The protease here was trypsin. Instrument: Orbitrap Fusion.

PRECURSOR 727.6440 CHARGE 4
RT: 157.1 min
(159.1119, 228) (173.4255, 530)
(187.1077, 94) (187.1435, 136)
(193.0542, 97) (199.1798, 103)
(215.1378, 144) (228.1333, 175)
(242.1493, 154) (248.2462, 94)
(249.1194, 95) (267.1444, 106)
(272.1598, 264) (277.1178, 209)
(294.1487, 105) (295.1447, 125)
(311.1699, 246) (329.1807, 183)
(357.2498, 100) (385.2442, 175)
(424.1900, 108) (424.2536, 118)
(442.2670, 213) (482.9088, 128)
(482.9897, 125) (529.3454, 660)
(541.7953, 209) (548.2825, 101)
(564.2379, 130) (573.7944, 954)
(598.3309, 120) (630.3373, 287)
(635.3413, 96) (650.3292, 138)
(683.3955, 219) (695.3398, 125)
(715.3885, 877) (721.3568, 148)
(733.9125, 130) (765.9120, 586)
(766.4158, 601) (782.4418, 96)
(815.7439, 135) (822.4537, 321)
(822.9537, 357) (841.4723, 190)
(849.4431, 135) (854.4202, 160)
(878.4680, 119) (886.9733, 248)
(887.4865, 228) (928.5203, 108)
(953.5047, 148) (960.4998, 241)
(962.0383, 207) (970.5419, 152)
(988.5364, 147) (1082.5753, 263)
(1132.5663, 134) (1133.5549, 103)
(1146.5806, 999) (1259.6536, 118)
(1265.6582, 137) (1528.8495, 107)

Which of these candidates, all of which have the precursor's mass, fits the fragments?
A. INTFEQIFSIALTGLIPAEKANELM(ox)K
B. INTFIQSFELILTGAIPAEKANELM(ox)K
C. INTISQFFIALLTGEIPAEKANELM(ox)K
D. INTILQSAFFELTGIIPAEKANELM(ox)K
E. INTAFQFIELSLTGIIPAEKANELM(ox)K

D fits best. Ion types: b and y; matched: 13 for A, 10 for B, 12 for C, 19 for D and 13 for E.

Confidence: 99%
Assignments: y2 = 294.1487; y5 = 650.3292; y6 = 721.3568; y7 = 849.4431; y10 = 1146.5806; y10²⁺ = 573.7944; y11 = 1259.6536; y11²⁺ = 630.3373; y13²⁺ = 715.3885; y14²⁺ = 765.9120; y15²⁺ = 822.4537; y16²⁺ = 886.9733; y17²⁺ = 960.4998; b2 = 228.1333; b3 = 329.1807; b4 = 442.2670; b6 = 683.3955; b8 = 841.4723; b9 = 988.5364; y2-NH3 = 277.1178; y10-CH4SO = 1082.5753; y10-CH4SO²⁺ = 541.7953; y14-CH4SO²⁺ = 733.9125; y16-NH3²⁺ = 878.4680; b3-H2O = 311.1699; b4-H2O = 424.2536; b9-H2O = 970.5419; internal TI-CO = 187.1435; internal TI = 215.1378; internal LQ = 242.1493; internal LTG = 272.1598; internal FF = 295.1447; internal LTGI = 385.2442; y14²⁺ M+1 = 766.4158; y15²⁺ M+1 = 822.9537